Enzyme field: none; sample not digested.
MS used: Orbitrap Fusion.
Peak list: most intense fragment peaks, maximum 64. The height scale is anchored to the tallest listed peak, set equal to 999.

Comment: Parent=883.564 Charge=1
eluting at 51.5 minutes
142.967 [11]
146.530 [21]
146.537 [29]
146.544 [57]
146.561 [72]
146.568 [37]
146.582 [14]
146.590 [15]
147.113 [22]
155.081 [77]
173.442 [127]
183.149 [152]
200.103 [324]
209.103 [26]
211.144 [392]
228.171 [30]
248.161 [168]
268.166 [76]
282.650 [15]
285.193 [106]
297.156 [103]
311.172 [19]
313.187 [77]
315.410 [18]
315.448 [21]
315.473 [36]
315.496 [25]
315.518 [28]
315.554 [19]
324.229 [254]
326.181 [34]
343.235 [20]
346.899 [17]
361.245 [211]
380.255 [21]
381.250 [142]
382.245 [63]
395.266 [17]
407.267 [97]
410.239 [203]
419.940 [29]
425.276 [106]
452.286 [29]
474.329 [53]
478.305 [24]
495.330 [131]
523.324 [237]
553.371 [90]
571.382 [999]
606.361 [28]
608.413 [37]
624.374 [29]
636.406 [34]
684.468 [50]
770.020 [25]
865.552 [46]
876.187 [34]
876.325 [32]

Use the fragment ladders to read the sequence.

Since the precursor at m/z 883.564 has charge 1+, its neutral mass is 882.557 Da.

In the y series, reading runs from the C-terminus and begins at water plus a proton (19.018):
y1 147.113: +128.095 = K
y2 248.161: +101.048 = T
y3 361.245: +113.084 = L/I
y4 474.329: +113.084 = L/I
y5 571.382: +97.053 = P
y6 684.468: +113.086 = L/I
Going from the last y ion to the whole peptide (MH+): 199.10 = a gap consistent with A + Q

b ions, from the N-terminus, starting at a proton (1.007):
b(n) 200.103: +199.096 = a gap consistent with A + Q
b(n) 313.187: +113.084 = L/I
b(n) 410.239: +97.052 = P
b(n) 523.324: +113.085 = L/I
b(n) 636.406: +113.082 = L/I
The last b ion falls 229.15 short of MH+ minus water, which corresponds to a gap consistent with K + T

Reading, N- to C-terminus: <199.096>LPLLTK (unresolved stretches are given as masses). Any L could be I.

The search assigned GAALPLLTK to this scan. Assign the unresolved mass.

199.096 = GAA (calculated 199.096)
Peptide mass: 882.554 Da (calculated).

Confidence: confident, 99%
Assignments: y1+ +K = 147.113; y2+ +T = 248.161; y3+ +L = 361.245; y4+ +L = 474.329; y5+ +P = 571.382; y6+ +L = 684.468; b3+ +GAA = 200.103; b4+ +L = 313.187; b5+ +P = 410.239; b6+ +L = 523.324; b7+ +L = 636.406; y3-H2O+ = 343.235; y5-H2O+ = 553.371; a4+ = 285.193; a5+ = 382.245; a6+ = 495.330; a7+ = 608.413; p-H2O+ = 865.552; internal LP-CO = 183.149; internal LP = 211.144; internal LPL = 324.229; internal ALPL = 395.266; internal PLLT = 425.276